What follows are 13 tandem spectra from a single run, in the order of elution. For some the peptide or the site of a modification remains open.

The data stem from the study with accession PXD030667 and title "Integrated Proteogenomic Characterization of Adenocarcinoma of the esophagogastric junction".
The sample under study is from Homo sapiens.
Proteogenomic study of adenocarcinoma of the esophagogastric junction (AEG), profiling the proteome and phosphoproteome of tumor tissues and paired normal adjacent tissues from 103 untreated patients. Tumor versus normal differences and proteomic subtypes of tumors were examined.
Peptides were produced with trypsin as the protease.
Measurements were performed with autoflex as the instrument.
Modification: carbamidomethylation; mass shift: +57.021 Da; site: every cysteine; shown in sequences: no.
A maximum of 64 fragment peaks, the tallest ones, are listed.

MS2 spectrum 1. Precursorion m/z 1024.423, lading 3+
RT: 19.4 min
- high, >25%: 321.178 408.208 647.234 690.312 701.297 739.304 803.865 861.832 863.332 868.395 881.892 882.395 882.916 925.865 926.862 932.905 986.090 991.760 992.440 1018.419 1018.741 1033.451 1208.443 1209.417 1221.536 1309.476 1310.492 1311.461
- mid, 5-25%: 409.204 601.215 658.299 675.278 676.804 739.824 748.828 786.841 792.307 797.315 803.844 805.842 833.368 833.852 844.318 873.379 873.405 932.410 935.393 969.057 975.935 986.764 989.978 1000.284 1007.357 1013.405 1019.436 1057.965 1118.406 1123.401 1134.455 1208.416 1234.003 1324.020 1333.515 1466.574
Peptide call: SKENM[Oxidation]AQESSIQEQGVTSNTS[Phospho]DSESSSK
Conf.: medium, 65%
Close rivals: SKENM[Oxidation]AQESSIQEQGVTSNT[Phospho]SDSESSSK (very low, 20%)
These differ only in where the modification sits.
Peak identities (best match): y3 (321.18), y4 (408.21), y7 (739.30), b13++ (739.82), y15++ (797.32), b14++ (803.84), y16++ (861.83), b16-NH3++ (873.38), b16++ (881.89), b16++ isotope (882.40), y17++ (925.87), b17++ (932.41), b17++ isotope (932.91), b18++ (975.94), precursor-H3PO4+++ (991.76), y9 (1007.36), precursor-H2O+++ (1018.42), precursor-NH3+++ (1018.74), y11 (1208.44), b11 (1221.54), y12 (1309.48), b24-NH3++ (1324.02)

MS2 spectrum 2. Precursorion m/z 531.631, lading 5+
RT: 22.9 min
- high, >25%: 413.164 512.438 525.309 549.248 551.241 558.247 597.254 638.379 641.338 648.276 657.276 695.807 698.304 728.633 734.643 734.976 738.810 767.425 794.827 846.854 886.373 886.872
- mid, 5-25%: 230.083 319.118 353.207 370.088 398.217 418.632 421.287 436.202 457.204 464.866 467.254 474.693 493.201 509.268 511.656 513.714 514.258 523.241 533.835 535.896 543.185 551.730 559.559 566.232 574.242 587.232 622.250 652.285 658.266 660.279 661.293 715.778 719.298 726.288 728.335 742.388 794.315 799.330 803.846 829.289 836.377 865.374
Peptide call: LLKPGEEPSEYT[Phospho]DEEDTKDHNK
Conf.: medium, 70%
Close rivals: LLKPGEEPS[Phospho]EYTDEEDTKDHNK (very low, 10%); LLKPGEEPSEYTDEEDT[Phospho]KDHNK (very low, 5%)
These differ only in where the modification sits.
Peak identities (best match): y3 (398.22), internal PGEE (413.16), b9-H2O++ (467.25), y9-H2O++ (549.25), y9++ (558.25), internal PGEEPS (597.25), b6 (638.38), y5 (641.34), y11-H3PO4++ (657.28), y12-H3PO4++ (738.81), y6 (742.39), b7 (767.43), y14-H3PO4++ (846.85)

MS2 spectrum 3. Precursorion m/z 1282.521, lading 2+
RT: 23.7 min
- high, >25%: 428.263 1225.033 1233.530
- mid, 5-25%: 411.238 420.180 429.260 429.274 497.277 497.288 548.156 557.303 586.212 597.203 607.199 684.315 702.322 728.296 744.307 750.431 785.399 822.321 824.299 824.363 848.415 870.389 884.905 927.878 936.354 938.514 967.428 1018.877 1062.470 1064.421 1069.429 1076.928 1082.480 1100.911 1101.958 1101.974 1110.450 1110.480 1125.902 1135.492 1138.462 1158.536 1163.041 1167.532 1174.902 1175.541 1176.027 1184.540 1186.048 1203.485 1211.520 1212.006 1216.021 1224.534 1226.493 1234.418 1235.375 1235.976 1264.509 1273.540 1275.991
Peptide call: AASDGQYENQSPEATS[Phospho]PRS[Phospho]PGVR
Conf.: low, 45%
Close rivals: AASDGQYENQS[Phospho]PEATSPRS[Phospho]PGVR (low, 40%)
These differ only in where the modification sits.
Peak identities (best match): y4-NH3 (411.24), y4 (428.26), y5-H3PO4 (497.29), y7-H3PO4 (750.43), b8 (822.32), y7 (848.42), y16-NH3++ (927.88), b9 (936.35), b10 (1064.42), y19-NH3++ (1101.96), y19++ (1110.45), precursor-H3PO4++ (1233.53), precursor-H2O++ (1273.54)

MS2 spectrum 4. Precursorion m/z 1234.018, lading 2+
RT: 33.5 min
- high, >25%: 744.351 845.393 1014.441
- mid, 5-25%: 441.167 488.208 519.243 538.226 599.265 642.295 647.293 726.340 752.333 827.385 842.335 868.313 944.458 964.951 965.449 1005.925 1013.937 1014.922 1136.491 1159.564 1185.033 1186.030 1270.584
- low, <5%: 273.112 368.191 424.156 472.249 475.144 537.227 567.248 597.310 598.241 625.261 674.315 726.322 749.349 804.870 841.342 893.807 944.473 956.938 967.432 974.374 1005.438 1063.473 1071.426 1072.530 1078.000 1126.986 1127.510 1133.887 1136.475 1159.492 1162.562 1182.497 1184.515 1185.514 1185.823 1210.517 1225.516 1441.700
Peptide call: [Gln->pyro-Glu]-QGGSQPSSFS[Phospho]PGQSQVTPQDQEK
Conf.: fairly high, 95%
Close rivals: [Gln->pyro-Glu]-QGGSQPSS[Phospho]FSPGQSQVTPQDQEK (very low, 5%)
These differ only in where the modification sits.
Peak identities (best match): b5 (441.17), y4 (519.24), b6 (538.23), b7 (625.26), y5 (647.29), y6-H2O (726.34), y6 (744.35), y7-H2O (827.39), b9-H2O (841.34), b9-NH3 (842.34), y7 (845.39), y8 (944.47), y18-H3PO4++ (964.95), y18-H3PO4++ isotope (965.45), y18-NH3++ (1005.44), y18++ (1013.94), y18++ isotope (1014.44), y9 (1072.53), y10 (1159.56), precursor-H3PO4++ (1185.03), b13-H3PO4 (1210.52), precursor-NH3++ (1225.52), y11-NH3 (1270.58), y13 (1441.70)

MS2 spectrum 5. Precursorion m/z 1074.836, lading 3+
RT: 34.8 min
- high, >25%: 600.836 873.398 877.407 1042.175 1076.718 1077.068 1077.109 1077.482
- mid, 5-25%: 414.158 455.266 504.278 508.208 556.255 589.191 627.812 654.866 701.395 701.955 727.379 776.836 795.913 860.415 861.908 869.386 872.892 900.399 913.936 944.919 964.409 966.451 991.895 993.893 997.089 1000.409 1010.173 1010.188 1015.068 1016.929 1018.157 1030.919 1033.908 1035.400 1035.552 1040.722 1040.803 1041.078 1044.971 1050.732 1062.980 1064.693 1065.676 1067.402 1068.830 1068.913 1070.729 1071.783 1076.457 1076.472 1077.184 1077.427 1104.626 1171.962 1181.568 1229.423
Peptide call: T[Phospho]KSKGSLEITESQS[Phospho]ADAEPPPPPKPDLSR
Conf.: very low, 10%
Close rivals: TKS[Phospho]KGSLEITESQS[Phospho]ADAEPPPPPKPDLSR (very low, 5%); T[Phospho]KSKGSLEITES[Phospho]QSADAEPPPPPKPDLSR (very low, 5%); TKSKGS[Phospho]LEITESQS[Phospho]ADAEPPPPPKPDLSR (very low, 5%)
These differ only in where the modification sits.
Peak identities (best match): y8++ (455.27), b4-NH3 (508.21), y11++ (600.84), b11++ (627.81), y16++ (877.41), precursor-H3PO4+++ (1042.18), precursor-H2O+++ (1068.83)

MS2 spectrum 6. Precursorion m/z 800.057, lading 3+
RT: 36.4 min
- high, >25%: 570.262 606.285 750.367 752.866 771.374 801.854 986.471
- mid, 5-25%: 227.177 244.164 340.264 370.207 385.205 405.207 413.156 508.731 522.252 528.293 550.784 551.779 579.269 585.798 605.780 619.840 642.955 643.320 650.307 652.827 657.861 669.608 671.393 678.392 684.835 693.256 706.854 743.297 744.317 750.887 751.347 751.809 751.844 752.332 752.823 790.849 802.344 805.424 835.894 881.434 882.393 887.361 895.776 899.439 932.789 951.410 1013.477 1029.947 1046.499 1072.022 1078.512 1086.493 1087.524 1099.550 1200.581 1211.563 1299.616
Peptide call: IILNSHS[Phospho]PAGSAAISQQDFHPK
Conf.: fairly high, 90%
Close rivals: IILNSHSPAGS[Phospho]AAISQQDFHPK (very low, 5%)
These differ only in where the modification sits.
Peak identities (best match): b2 (227.18), y2 (244.16), b3 (340.26), y4 (528.29), b11-H2O++ (570.26), b11++ (579.27), y10++ (585.80), b12-H2O++ (605.78), b12-NH3++ (606.29), y5 (643.32), b13++ (650.31), b14-H3PO4++ (657.86), b6 (678.39), y13-NH3++ (684.84), b14++ (706.85), b15++ (750.37), y6 (771.37), y7-H2O (881.43), y7 (899.44), y8 (986.47), b9 (1013.48), y19++ (1029.95), y20++ (1086.49), y9 (1099.55), b12-NH3 (1211.56), b13 (1299.62)

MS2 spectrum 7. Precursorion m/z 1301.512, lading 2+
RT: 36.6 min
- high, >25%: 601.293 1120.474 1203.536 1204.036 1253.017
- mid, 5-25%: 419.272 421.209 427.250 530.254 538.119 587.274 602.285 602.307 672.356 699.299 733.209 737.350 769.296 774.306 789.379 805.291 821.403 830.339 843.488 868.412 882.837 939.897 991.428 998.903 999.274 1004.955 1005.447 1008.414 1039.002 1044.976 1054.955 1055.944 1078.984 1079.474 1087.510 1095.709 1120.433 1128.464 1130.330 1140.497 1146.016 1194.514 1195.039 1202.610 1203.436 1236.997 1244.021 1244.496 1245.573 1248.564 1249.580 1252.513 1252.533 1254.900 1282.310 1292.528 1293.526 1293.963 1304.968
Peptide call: S[Phospho]YLEGSS[Phospho]DNQLKDSESTPVDDR
Conf.: very low, 35%
Close rivals: S[Phospho]YLEGS[Phospho]SDNQLKDSESTPVDDR (very low, 30%); S[Phospho]Y[Phospho]LEGSSDNQLKDSESTPVDDR (very low, 10%); SYLEGS[Phospho]S[Phospho]DNQLKDSESTPVDDR (very low, 5%)
These differ only in where the modification sits.
Peak identities (best match): y5 (601.29), y7 (789.38), b8 (999.27), y9 (1005.45), y10 (1120.47), y11 (1248.56), precursor-H3PO4++ (1252.53)

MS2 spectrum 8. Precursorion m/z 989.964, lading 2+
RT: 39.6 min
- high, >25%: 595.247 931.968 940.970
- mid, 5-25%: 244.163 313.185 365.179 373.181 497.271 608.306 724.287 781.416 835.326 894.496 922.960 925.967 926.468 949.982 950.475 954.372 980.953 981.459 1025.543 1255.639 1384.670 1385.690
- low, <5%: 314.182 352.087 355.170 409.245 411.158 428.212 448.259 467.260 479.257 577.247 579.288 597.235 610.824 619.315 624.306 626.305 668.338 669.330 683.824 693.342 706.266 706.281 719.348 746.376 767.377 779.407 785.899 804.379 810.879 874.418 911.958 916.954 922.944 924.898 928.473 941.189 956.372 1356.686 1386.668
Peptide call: SERPPTILMTEEPSS[Phospho]PK
Conf.: high, 98%
Peak identities: y2 (244.16), y3-H3PO4 (313.19), internal PSS[Phospho] (352.09), b3-H2O (355.17), b3 (373.18), internal PPTI (409.25), y3 (411.16), y5-H3PO4 (497.27), y5-H2O (577.25), y5 (595.25), b11-H2O++ (619.32), y6-H3PO4 (626.31), b6 (668.34), b12-H2O++ (683.82), y6-H2O (706.28), y6 (724.29), b7 (781.42), y7-H2O (835.33), b8 (894.50), precursor-H3PO4++ (940.97), y8 (954.37), precursor-H2O++ (980.95), precursor-NH3++ (981.46), b9 (1025.54), b11 (1255.64), b12 (1384.67)

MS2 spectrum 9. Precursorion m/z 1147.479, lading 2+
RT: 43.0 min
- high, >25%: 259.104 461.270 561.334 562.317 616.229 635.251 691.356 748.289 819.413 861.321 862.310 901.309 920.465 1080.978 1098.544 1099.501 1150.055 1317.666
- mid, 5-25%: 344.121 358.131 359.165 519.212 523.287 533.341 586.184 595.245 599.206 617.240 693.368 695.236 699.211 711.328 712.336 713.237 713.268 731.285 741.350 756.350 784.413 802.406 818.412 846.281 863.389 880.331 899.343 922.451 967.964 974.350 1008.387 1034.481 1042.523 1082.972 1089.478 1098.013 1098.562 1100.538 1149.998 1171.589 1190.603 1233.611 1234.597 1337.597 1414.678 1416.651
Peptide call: EFGANDNMGAS[Phospho]SITQETSLGGK
Conf.: low, 55%
Close rivals: EFGANDNMGASS[Phospho]ITQETSLGGK (very low, 35%)
These differ only in where the modification sits.
Peak identities (best match): b2-H2O (259.10), internal NDN (344.12), y5 (461.27), b5 (519.21), y6 (562.32), b6-H2O (616.23), y7 (691.36), b7 (748.29), y8-NH3 (802.41), y8 (819.41), b8-H2O (861.32), b8-NH3 (862.31), y9 (920.47), y21++ (1082.97), y14-H3PO4 (1317.67)

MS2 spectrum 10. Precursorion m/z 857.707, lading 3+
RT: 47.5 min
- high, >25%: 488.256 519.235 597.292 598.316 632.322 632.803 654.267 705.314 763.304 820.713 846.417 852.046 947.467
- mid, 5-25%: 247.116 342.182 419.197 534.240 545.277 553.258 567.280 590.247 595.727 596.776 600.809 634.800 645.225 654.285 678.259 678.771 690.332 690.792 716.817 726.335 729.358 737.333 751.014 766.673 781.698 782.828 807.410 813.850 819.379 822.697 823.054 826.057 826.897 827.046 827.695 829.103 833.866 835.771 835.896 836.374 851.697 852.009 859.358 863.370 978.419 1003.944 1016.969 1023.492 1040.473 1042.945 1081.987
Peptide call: M[Oxidation]VIQGPSS[Phospho]PQGEAM[Oxidation]VTDVLEDQK
Conf.: fairly high, 85%
Close rivals: M[Oxidation]VIQGPS[Phospho]SPQGEAM[Oxidation]VTDVLEDQK (very low, 5%)
These differ only in where the modification sits.
Peak identities (best match): b3-H2O (342.18), internal AM[Oxidation]VT (419.20), b4 (488.26), y4 (519.24), b5 (545.28), y10++ (597.29), y11-CH4SO++ (600.81), y5 (632.32), y11++ (632.80), b7 (729.36), y7 (846.42), precursor-H2O+++ (851.70), precursor-NH3+++ (852.05), y8 (947.47), b10-H3PO4 (1023.49)

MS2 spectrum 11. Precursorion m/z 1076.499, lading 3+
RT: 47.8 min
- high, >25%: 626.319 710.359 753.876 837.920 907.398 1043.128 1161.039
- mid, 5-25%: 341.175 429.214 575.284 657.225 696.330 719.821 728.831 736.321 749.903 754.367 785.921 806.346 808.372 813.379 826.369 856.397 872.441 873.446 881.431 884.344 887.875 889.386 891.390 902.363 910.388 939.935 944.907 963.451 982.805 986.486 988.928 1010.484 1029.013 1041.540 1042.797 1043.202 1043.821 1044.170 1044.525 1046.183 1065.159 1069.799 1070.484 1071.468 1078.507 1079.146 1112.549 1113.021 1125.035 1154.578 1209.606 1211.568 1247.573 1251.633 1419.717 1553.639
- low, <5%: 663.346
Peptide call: M[Oxidation]LSVQCATPS[Phospho]PPTSPASPAPPANPLSSESPR
Conf.: fairly high, 85%
Peak identities: b4-H2O (429.21), b5 (575.28), y12++ (626.32), y14++ (710.36), y15++ (753.88), b7 (806.35), y17++ (837.92), y8 (872.44), y8 isotope (873.45), y18++ (881.43), b8-H2O (889.39), b8 (907.40), y9 (986.49), y21++ (1029.01), precursor-H3PO4+++ (1043.82), precursor-H2O+++ (1070.48), y11 (1154.58), y23++ (1161.04), y24++ (1211.57), y12 (1251.63), y14 (1419.72), b14 (1553.64)

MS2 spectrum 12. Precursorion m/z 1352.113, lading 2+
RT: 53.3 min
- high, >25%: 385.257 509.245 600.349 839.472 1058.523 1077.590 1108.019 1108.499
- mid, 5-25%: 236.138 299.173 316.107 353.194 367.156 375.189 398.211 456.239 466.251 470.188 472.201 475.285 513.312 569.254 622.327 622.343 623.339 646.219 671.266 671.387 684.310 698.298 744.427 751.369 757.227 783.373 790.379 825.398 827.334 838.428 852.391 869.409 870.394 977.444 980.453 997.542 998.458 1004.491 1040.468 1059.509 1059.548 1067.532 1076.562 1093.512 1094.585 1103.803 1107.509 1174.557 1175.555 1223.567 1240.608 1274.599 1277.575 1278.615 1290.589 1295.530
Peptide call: STVDSPPWQLESS[Phospho]DPASPAASQPLR
Conf.: low, 50%
Close rivals: STVDSPPWQLES[Phospho]SDPASPAASQPLR (low, 40%); STVDSPPWQLESSDPAS[Phospho]PAASQPLR (very low, 5%)
These differ only in where the modification sits.
Peak identities (best match): y3 (385.26), b5-H2O (472.20), y4 (513.31), b6-H2O (569.25), y5 (600.35), y6 (671.39), b7 (684.31), y8 (839.47), b8-H2O (852.39), b8 (870.39), b9-H2O (980.45), y10 (997.54), b9 (998.46), y20-H3PO4++ (1058.52), y11-NH3 (1077.59), b10-H2O (1093.51), y11 (1094.59), y20++ (1107.51), y20++ isotope (1108.02), b11-NH3 (1223.57), b11 (1240.61)

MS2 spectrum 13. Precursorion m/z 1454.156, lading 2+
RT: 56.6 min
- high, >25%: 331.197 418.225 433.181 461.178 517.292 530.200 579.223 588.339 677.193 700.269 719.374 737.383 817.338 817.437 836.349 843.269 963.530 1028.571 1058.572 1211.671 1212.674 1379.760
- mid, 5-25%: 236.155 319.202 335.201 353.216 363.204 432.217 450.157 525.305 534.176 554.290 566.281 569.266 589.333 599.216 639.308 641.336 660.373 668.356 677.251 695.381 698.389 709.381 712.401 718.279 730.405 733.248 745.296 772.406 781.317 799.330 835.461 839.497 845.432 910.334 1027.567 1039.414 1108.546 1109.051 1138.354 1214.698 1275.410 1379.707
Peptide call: QPS[Phospho]WDPS[Phospho]PVSSTVPAPSPLSAAAVSPSK
Conf.: very low, 30%
Close rivals: QPS[Phospho]WDPSPVSS[Phospho]TVPAPSPLSAAAVSPSK (very low, 15%); QPS[Phospho]WDPSPVSST[Phospho]VPAPSPLSAAAVSPSK (very low, 15%); QPS[Phospho]WDPSPVS[Phospho]STVPAPSPLSAAAVSPSK (very low, 10%)
These differ only in where the modification sits.
Peak identities (best match): y3 (331.20), y4 (418.23), internal PS[Phospho]PV (461.18), y5 (517.29), y6 (588.34), b5-NH3 (677.19), y8-H2O (712.40), y8 (730.41), y9 (817.44), y11 (1027.57), y23-H3PO4++ (1058.57), y13 (1211.67), y15 (1379.76)